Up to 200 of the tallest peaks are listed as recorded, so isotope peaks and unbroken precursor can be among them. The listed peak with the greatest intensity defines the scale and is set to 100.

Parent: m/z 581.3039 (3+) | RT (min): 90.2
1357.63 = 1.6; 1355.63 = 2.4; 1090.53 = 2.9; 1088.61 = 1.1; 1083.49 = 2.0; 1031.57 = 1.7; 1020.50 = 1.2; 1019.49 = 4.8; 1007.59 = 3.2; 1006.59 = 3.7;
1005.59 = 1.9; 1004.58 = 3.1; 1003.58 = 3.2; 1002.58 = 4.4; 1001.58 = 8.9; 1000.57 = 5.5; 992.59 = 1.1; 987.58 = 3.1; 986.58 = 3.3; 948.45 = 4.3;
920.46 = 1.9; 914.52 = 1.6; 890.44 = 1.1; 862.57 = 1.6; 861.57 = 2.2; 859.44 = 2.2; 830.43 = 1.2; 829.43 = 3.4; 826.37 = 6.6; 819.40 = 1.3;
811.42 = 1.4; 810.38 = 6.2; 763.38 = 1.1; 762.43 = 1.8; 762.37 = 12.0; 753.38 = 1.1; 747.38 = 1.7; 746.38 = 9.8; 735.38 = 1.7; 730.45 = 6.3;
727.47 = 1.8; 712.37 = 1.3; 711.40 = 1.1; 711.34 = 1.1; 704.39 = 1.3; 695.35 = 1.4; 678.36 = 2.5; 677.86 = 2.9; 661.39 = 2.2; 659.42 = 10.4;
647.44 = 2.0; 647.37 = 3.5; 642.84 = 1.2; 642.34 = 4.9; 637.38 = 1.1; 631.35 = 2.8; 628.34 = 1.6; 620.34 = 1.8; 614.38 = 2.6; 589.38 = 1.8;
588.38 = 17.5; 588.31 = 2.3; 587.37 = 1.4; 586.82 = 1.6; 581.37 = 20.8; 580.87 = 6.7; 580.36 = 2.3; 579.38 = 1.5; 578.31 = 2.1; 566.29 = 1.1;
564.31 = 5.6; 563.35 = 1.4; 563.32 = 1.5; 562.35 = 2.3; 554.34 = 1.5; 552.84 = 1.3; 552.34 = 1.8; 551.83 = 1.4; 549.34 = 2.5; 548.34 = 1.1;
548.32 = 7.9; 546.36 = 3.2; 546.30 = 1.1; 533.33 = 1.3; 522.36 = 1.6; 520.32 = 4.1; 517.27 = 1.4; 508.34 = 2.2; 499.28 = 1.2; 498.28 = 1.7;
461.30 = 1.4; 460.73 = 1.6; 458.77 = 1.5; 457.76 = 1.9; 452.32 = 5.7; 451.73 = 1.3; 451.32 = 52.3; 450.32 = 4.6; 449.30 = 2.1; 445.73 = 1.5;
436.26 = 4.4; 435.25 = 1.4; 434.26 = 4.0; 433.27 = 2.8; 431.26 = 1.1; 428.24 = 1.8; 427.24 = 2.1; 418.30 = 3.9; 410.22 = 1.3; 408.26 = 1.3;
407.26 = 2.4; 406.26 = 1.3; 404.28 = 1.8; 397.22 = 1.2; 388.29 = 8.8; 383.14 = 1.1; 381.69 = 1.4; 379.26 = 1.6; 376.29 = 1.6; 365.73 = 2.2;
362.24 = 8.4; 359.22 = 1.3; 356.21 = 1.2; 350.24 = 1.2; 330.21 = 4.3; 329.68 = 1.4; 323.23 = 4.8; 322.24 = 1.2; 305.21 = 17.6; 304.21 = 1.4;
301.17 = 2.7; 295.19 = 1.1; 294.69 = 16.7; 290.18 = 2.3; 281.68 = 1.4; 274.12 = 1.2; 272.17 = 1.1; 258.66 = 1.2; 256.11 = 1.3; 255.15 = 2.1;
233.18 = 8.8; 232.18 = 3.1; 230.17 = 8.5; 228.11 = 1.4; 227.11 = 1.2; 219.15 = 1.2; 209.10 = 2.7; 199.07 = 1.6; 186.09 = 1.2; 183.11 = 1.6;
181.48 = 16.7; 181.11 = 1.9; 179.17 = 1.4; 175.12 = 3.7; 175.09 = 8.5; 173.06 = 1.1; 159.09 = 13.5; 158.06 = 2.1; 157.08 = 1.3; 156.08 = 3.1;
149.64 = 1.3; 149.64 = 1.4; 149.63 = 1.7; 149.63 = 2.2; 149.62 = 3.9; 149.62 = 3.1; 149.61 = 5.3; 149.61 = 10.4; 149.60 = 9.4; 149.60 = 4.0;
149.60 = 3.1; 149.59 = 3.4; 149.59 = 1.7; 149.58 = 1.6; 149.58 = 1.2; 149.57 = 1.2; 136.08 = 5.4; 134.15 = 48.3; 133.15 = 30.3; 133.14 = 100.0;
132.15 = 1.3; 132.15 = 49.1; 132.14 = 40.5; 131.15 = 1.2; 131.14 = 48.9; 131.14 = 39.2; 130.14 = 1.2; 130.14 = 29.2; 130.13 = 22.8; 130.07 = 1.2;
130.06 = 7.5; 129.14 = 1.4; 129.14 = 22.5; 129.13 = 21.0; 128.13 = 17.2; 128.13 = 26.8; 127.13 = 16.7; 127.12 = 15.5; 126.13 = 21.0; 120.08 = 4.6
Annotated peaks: y1 +K[+304.2071] at 451.32, y2 +H at 588.38, y2++ at 294.69, y3 +A at 659.42, y3++ at 330.21, y4 +A at 730.45, y4++ at 365.73, y6 +DW at 1031.57, b1 +[+304.2071]-G at 362.24, b2 +W[+15.9949] at 564.31, b3 +M[+15.9949] at 711.34, b4 +D at 826.37, b6 +WA at 1083.49, b2-H2O at 546.30, b4-CH4SO at 762.37, b5-CH4SO at 948.45, b6-CH4SO at 1019.49, b7-CH4SO at 1090.53, immonium W at 159.09, cleaved tag at 305.21, reporter ion at 126.13, reporter ion at 127.12, reporter ion at 127.13, reporter ion at 128.13, reporter ion at 128.13, reporter ion at 129.13, reporter ion at 129.14, reporter ion at 129.14, reporter ion at 130.13, reporter ion at 130.14, reporter ion at 130.14, reporter ion at 131.14, reporter ion at 131.14, reporter ion at 131.15, reporter ion at 132.14, reporter ion at 132.15, reporter ion at 132.15, reporter ion at 133.14, reporter ion at 133.15, reporter ion at 134.15, y2++ M+1 at 295.19, y1 M+1 at 452.32, y2 M+1 at 589.38, b4-CH4SO M+1 at 763.38, b6-CH4SO M+1 at 1020.50
Best match: [+304.2071]-GW[+15.9949]M[+15.9949]DWAAHK[+304.2071]
Match confidence: low, 40%
Alternatives: [+304.2071]-GWM[+15.9949]DW[+15.9949]AAHK[+304.2071] (very low, 25%); [+304.2071]-GW[+15.9949]MDW[+15.9949]AAHK[+304.2071] (very low, 10%)
Precursor neutral mass: 1740.890 Da

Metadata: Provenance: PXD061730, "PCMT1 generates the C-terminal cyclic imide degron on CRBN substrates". Organisms in this study: Homo sapiens and Mus musculus. The sample: run type: fraction series; material: hippocampus; tmt channels: wild type and Crbn knockout mice (4 each); fraction: 7. Proteins were proteolysed with trypsin. Spectra were acquired by HCD fragmentation; the instrument was Orbitrap Eclipse.